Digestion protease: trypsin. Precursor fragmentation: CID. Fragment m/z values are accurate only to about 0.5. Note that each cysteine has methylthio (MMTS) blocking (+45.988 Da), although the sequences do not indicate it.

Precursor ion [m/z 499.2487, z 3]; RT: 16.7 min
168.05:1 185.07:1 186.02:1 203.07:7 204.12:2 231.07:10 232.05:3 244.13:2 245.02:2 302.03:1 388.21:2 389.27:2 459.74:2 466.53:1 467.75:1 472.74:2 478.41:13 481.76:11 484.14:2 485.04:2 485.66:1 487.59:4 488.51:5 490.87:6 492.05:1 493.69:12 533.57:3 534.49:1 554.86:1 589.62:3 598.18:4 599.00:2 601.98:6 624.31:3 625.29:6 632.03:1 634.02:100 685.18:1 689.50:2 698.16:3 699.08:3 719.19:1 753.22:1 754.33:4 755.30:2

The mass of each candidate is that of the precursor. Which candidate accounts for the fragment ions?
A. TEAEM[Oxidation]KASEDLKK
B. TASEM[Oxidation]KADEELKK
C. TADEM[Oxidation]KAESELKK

Best fit: A

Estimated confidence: 99%
Peak identities: a2 203.07, b2 231.07, y3 388.21, prec-H2O+++ 493.69, y9++ 533.57, y12++ 698.16